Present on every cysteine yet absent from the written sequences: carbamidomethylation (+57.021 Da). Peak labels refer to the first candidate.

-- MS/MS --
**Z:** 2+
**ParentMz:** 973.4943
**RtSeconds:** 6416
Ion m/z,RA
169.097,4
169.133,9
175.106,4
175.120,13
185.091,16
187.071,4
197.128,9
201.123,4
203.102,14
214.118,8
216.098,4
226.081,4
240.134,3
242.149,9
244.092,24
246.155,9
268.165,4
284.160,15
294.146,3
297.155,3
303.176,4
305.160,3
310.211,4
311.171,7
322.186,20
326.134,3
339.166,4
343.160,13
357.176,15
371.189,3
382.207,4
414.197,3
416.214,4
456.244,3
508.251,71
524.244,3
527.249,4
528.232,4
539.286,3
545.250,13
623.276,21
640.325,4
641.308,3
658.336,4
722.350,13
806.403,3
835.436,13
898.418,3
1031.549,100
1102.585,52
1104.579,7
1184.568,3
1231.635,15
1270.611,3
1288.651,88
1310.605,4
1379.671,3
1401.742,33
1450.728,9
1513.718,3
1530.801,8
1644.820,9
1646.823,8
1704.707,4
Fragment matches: 1031.55 -> y9 | 1288.65 -> y12 | 508.25 -> y4 | 1102.59 -> y10 | 1401.74 -> y13 | 244.09 -> int NE | 623.28 -> y5 | 322.19 -> y2 | 185.09 -> b2-H2O | 357.18 -> int NEL | 284.16 -> b3-H2O | 1231.64 -> y11 | 203.10 -> b2 | 545.25 -> b5 | 722.35 -> y6 | 835.44 -> y7 | 343.16 -> int VNE | 175.12 -> y1 | 1644.82 -> y15 | 169.13 -> int PV-CO | 197.13 -> int PV | 214.12 -> int VN | 1530.80 -> y14 | 640.33 -> b6-H2O | 310.21 -> int PVL | 169.10 -> int AP | 416.21 -> b4 | 268.17 -> int APV | 658.34 -> b6 | 339.17 -> int NEL-H2O | 216.10 -> int NE-CO | 226.08 -> int NE-H2O | 201.12 -> int TV | 527.25 -> b5-H2O | 187.07 -> int GE | 175.11 -> a2 | 528.23 -> b5-NH3 | 456.24 -> int VNEL | 305.16 -> y2-NH3 | 641.31 -> b6-NH3 | 414.20 -> int NELG | 898.42 -> b9-NH3
Leading candidate: TTVNELGEAPVLVDGEFR (99%)
Modified residues: none | Molecular formula: C85H136N22O30 | Calculated monoisotopic mass: 1944.9793 Da | Precursor error: -2.7 ppm | Explained intensity: 87% | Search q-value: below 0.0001 | Protein: Glutathione S-transferase family protein (SPO2917, Q5LPD1) | Protein positions: 47-64 | Species: Ruegeria pomeroyi | Neutral mass: 1944.974 Da

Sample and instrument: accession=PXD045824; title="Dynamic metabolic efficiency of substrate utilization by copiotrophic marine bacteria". The study's record names Alteromonas macleodii and Ruegeria pomeroyi DSS-3. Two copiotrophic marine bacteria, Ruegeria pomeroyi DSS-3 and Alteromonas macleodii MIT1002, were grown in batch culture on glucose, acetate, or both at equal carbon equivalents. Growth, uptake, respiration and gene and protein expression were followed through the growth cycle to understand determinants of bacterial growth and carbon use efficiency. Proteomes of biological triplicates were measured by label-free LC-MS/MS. Sample details: strain: DSS-3; material: cells; medium: acetate. Proteins were digested with trypsin. The instrument was Orbitrap Fusion.